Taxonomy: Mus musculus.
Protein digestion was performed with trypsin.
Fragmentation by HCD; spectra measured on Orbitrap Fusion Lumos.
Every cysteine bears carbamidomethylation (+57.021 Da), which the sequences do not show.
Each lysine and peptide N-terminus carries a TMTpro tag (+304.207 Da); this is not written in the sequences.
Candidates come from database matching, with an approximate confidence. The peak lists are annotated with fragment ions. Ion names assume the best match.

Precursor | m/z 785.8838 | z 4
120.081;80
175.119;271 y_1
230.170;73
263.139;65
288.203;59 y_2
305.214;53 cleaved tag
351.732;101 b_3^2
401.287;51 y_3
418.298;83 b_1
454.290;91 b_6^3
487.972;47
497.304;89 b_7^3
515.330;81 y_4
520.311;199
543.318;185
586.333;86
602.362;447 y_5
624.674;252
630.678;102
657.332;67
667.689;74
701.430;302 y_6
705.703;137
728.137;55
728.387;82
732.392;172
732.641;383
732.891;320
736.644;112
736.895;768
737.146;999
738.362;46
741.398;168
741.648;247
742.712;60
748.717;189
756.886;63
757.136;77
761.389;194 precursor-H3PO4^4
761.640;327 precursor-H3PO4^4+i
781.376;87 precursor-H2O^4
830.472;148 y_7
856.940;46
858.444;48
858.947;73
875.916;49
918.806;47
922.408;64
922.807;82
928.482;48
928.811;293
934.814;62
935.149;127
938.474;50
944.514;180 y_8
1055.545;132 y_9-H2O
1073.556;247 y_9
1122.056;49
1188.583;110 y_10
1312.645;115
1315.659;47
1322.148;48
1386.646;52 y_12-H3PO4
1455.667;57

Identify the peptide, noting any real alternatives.
LQRPKEES(ph)S(ph)EDENEVSNILR
ID confidence: 0.99
Alternatives: none

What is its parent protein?
OTU domain-containing protein 4 (Otud4, B2RRE7), residues 1009 to 1028.

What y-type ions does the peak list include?
y1, y2, y3, y4, y5, y6, y7, y8, y9 and y10.

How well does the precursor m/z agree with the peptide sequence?
Calculation gives m/z 785.8844, hence an error of -0.8 ppm.

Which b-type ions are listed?
b1, b3, b6 and b7.